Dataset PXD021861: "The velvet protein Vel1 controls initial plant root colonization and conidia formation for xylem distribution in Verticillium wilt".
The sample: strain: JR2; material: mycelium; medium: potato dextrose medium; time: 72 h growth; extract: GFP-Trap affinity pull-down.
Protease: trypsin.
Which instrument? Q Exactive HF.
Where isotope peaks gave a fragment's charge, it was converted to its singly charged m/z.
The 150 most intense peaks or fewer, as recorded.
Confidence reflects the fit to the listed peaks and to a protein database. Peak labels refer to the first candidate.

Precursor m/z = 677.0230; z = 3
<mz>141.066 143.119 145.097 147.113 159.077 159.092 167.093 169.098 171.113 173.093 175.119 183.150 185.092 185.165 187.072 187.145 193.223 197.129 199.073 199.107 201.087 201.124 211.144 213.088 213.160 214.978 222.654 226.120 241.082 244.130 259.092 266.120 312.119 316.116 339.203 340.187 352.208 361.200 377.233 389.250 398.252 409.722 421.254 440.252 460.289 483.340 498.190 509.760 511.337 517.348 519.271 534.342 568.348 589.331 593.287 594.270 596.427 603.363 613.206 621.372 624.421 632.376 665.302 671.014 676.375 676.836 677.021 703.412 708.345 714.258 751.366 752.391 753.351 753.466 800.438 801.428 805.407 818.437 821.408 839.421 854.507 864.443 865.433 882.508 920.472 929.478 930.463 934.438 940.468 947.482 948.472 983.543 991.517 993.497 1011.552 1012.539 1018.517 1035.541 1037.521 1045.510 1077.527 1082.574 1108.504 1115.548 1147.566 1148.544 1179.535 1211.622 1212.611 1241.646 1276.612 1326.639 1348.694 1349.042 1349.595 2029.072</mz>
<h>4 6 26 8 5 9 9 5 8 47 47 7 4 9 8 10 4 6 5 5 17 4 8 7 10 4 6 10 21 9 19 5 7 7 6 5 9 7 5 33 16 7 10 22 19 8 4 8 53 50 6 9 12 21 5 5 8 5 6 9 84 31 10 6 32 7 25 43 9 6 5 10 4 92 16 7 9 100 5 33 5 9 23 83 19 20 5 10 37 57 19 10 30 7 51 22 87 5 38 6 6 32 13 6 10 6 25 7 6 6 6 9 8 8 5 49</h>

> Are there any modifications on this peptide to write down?
Negative.

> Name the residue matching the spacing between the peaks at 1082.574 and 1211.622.
The two peaks differ by 129.048; this matches glutamate (E), residue mass 129.043.

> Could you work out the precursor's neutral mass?
2028.047 Da. Working: subtract the proton mass 1.00728 from the m/z, then multiply by 3.

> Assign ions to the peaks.
* 818.437 = y7
* 753.466 = b6
* 1018.517 = y9
* 624.421 = b5
* 882.508 = b7
* 947.482 = y8
* 511.337 = b4
* 1011.552 = b8
* 517.348 = y4
* 2029.072 = prec
* 175.119 = y1
* 173.093 = EA-CO internal
* 703.412 = y6
* 389.250 = y3
* 1082.574 = b9
* 632.376 = y5
* 677.021 = prec+++
* 241.082 = EE-H2O internal
* 929.478 = y8-H2O
* 259.092 = EE internal
* 201.087 = EA internal
* 398.252 = b3
* 800.438 = y7-H2O
* 1147.566 = y10
* 244.130 = DK internal
* 1326.639 = b11
* 352.208 = y6++
* 187.072 = DA internal
* 509.760 = y9++
* 596.427 = a5
* 483.340 = a4
* 1211.622 = b10
* 316.116 = AED internal
* 409.722 = y7++
* 1276.612 = y11
* 671.014 = prec-H2O+++
* 854.507 = a7
* 930.463 = y8-NH3
* 159.077 = DA-CO internal
* 377.233 = b6++
* 751.366 = y13-NH3++

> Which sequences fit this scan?
RLQLLEEEAEDADKTLR
Probability correct: 0.99

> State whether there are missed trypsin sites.
Yes: after R1 and K14 (2 in all).

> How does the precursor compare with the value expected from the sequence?
With a calculated m/z of 677.0235, the error comes to -0.8 ppm.